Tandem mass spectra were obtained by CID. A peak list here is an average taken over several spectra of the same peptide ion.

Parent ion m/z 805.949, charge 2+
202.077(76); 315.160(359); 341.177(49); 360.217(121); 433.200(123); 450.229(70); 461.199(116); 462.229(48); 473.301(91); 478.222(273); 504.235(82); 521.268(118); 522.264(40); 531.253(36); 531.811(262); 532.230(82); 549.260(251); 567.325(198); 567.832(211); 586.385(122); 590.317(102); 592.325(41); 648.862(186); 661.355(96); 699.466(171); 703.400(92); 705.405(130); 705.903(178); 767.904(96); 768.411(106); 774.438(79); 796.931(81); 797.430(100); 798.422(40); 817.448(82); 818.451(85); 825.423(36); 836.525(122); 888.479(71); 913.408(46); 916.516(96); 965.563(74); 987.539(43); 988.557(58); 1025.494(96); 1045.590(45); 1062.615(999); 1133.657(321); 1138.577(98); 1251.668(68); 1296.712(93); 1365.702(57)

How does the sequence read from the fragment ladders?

Neutral precursor mass: 1609.883 Da, from m/z 805.949 at charge 2+.

y ladder (C-terminus first), start = water + proton (19.018):
y ion 360.217: +341.199 = a gap of unknown composition
y ion 473.301: +113.084 = L/I
y ion 586.385: +113.084 = L/I
y ion 699.466: +113.081 = L/I
y ion 836.525: +137.059 = H
y ion 965.563: +129.038 = E
y ion 1062.615: +97.052 = P
y ion 1133.657: +71.042 = A
y ion 1296.712: +163.055 = Y
From the end of the y ladder to the whole peptide (MH+): 314.18 = a gap that could be K + W

b-ion ladder, read starting at the N-terminus, from a single proton (1.007):
b2 202.077: +201.070 = a gap that could be N + S
b3 315.160: +113.083 = L/I
b4 478.222: +163.062 = Y
b5 549.260: +71.038 = A
b ion 1025.494: +476.234 = a gap of unknown composition
b ion 1138.577: +113.083 = L/I
b ion 1251.668: +113.091 = L/I
b ion 1365.702: +114.034 = N
MH+ - H2O - last b ion: 227.18 = a gap that could be K + V

What the steps support is (201.070 Da)LYAPEHLLLN(227.18 Da); they leave the rest open. L = Leu or Ile.

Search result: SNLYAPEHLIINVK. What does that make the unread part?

SN accounts for the 201.070 gap (calc. 201.075).
VK accounts for the 227.18 gap (calc. 227.163).
Calculated mass 1609.883 Da; observed 1609.883 Da.

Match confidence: 0.99
Assigned peaks:
360.22  y3
473.30  y4
586.39  y5
699.47  y6
836.53  y7
965.56  y8
1062.62  y9
531.81  y9++
1133.66  y10
567.33  y10++
1296.71  y11
648.86  y11++
705.41  y12++
202.08  b2
315.16  b3
478.22  b4
549.26  b5
1025.49  b9
1138.58  b10
1251.67  b11
1365.70  b12
1045.59  y9-NH3
461.20  b4-NH3
531.25  b5-H2O
532.23  b5-NH3
504.24  b9-H2O++
450.23  a4
521.27  a5
796.93  prec-H2O++
797.43  prec-NH3++
462.23  internal-NLYA
590.32  internal-PEHLI
703.40  internal-PEHLII
522.26  a5 13C
567.83  y10++ 13C
705.90  y12++ 13C